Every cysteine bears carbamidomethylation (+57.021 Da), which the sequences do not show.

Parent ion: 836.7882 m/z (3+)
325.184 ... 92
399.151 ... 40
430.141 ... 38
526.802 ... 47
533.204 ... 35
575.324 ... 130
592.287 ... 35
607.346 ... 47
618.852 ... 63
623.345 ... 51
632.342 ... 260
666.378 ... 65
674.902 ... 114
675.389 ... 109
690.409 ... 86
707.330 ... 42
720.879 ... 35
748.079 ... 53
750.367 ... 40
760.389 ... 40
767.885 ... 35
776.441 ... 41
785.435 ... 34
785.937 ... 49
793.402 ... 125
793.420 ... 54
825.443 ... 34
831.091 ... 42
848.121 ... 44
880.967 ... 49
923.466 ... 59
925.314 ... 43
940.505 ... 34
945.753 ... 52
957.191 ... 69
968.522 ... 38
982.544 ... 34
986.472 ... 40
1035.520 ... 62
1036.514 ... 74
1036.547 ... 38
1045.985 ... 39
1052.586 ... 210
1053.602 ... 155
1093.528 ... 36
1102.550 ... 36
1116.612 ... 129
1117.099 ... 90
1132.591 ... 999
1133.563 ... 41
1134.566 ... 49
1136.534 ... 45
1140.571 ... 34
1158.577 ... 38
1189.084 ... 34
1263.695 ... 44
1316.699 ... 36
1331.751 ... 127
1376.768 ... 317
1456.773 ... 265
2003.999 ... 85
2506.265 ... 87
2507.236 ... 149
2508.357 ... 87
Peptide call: YIANLGHGILPNIPLEN[+0.9840]AEAFIK (0.85); alternatively something else (0.15)
Modifications: deamidation on N17
Chemical formula: C117H182N28O33
Theoretical neutral mass: 2507.3424 Da
Error: +0.1 ppm
Explained intensity: 51%
Backbone bonds with an ion: 10 of 22
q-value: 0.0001
Protein's organism: Chryseobacterium nematophagum
Neutral mass: 2507.343 Da
Peaks accounted for:
325.184 ... 92 "none"
399.151 ... 40 "none"
430.141 ... 38 "none"
526.802 ... 47 "b10 2+"
533.204 ... 35 "none"
575.324 ... 130 "b5"
592.287 ... 35 "none"
607.346 ... 47 "y5"
618.852 ... 63 "none"
623.345 ... 51 "y11 2+"
632.342 ... 260 "b6"
666.378 ... 65 "none"
674.902 ... 114 "none"
675.389 ... 109 "none"
690.409 ... 86 "none"
707.330 ... 42 "none"
720.879 ... 35 "none"
748.079 ... 53 "none"
750.367 ... 40 "none"
760.389 ... 40 "none"
767.885 ... 35 "none"
776.441 ... 41 "none"
785.435 ... 34 "y14 2+"
785.937 ... 49 "y14 2+ M+1"
793.402 ... 125 "y7"
793.420 ... 54 "none"
825.443 ... 34 "none"
831.091 ... 42 "none"
848.121 ... 44 "none"
880.967 ... 49 "none"
923.466 ... 59 "none"
925.314 ... 43 "none"
940.505 ... 34 "none"
945.753 ... 52 "none"
957.191 ... 69 "none"
968.522 ... 38 "none"
982.544 ... 34 "none"
986.472 ... 40 "none"
1035.520 ... 62 "y9"
1036.514 ... 74 "none"
1036.547 ... 38 "none"
1045.985 ... 39 "none"
1052.586 ... 210 "b10"
1053.602 ... 155 "none"
1093.528 ... 36 "none"
1102.550 ... 36 "none"
1116.612 ... 129 "y21 2+"
1117.099 ... 90 "none"
1132.591 ... 999 "y10"
1133.563 ... 41 "none"
1134.566 ... 49 "none"
1136.534 ... 45 "none"
1140.571 ... 34 "none"
1158.577 ... 38 "none"
1189.084 ... 34 "none"
1263.695 ... 44 "b12"
1316.699 ... 36 "none"
1331.751 ... 127 "none"
1376.768 ... 317 "b13"
1456.773 ... 265 "y13"
2003.999 ... 85 "none"
2506.265 ... 87 "none"
2507.236 ... 149 "none"
2508.357 ... 87 "precursor"

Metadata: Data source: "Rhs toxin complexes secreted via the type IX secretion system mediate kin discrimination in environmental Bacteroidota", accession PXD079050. Sample source (organism): Chryseobacterium nematophagum. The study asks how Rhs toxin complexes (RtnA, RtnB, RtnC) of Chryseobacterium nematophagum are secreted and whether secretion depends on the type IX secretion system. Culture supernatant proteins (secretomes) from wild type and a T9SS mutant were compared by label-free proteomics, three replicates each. Experimental condition: material: culture supernatant (secreted proteins); genotype: wild type; time: overnight culture; extract: TCA precipitation. Protease used: trypsin. Instrument | timsTOF HT.